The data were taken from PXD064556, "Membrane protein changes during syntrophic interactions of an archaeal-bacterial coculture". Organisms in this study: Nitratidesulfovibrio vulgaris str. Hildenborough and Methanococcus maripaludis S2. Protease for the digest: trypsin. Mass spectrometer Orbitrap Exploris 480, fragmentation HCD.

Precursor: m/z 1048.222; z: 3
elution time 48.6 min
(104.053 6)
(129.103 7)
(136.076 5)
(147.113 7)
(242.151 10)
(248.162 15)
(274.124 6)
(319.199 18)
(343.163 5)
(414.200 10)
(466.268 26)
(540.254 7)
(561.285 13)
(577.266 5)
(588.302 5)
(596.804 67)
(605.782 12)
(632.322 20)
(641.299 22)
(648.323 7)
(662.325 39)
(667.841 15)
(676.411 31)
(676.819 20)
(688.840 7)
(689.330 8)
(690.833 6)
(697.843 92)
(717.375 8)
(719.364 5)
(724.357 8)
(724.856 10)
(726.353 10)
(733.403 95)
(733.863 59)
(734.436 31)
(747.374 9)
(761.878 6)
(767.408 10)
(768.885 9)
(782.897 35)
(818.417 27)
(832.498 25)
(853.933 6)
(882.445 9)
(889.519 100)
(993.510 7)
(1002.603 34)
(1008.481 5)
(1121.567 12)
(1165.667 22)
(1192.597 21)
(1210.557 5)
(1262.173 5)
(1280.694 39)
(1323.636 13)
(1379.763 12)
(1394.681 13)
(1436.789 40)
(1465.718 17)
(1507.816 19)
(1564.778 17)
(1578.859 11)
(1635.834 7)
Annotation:
104.053 → imm M
129.103 → y1-18
136.076 → imm Y
147.113 → y1
242.151 → b3
248.162 → y2
274.124 → int AMA
319.199 → y3
343.163 → int AGVD
466.268 → y4
561.285 → b11(2+)
596.804 → b12(2+)
662.325 → b13(2+)
676.411 → y6
688.840 → b14-18(2+)
689.330 → b14-17(2+)
697.843 → b14(2+)
724.357 → b15-18(2+)
724.856 → b15-17(2+)
767.408 → b8
782.897 → b16(2+)
818.417 → b17(2+)
832.498 → y8
853.933 → b18(2+)
882.445 → b19(2+)
889.519 → y9
993.510 → b10
1002.603 → y10
1121.567 → b11
1165.667 → y11
1192.597 → b12
1280.694 → y12
1323.636 → b13
1379.763 → y13
1394.681 → b14
1436.789 → y14
1465.718 → b15
1507.816 → y15
1564.778 → b16
1578.859 → y16
1635.834 → b17
Assignment: AIGLSTHSPEQAMAAVAAGVDYIGVGPIFATK, very high
Formula: C141H224N36O43S
Share of listed intensity explained: 70%
Bonds covered: 22 of 31
Source protein: Thiamine-phosphate synthase (thiE-1, Q72AA6)
Protein's organism: Nitratidesulfovibrio vulgaris
Precursor neutral mass: 3141.644 Da
Residues the ladder does not order: A1-G3, L4-S8, P9-E10, V25-G26, P27-I28